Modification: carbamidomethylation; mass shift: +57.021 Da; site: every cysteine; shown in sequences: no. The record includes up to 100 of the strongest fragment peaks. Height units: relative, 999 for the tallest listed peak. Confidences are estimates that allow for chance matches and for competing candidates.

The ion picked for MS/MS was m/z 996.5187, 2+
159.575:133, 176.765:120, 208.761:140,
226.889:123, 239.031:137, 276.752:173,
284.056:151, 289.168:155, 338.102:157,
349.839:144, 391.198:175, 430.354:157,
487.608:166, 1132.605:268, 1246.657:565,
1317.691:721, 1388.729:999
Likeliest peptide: KFDNVAANSTNGLFVAAPR - good
Chemical formula: C88H138N26O27
Monoisotopic mass: 1991.0225 Da
Error: +0.2 ppm
Matched intensity: 61%
Cleavages seen: 5 of 18
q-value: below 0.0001
Protein match: Chitinase ChiA (chiA, A5FB63)
Observed mass: 1991.023 Da
Residues the ladder does not order: K1-D3, N4-V5, S9-R19
Fragment assignments: b3 = 391.198, y11 = 1132.605, y12 = 1246.657, y13 = 1317.691, y14 = 1388.729

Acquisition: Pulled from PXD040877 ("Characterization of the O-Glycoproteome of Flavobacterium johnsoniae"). Derived from Flavobacterium johnsoniae UW101. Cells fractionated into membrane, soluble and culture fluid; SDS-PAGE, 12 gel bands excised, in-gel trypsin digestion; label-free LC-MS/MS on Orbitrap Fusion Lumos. Sample details: strain: UW101; extract: SDS-PAGE gel bands, trypsin digest. The digesting enzyme was trypsin. Instrument | Orbitrap Fusion Lumos.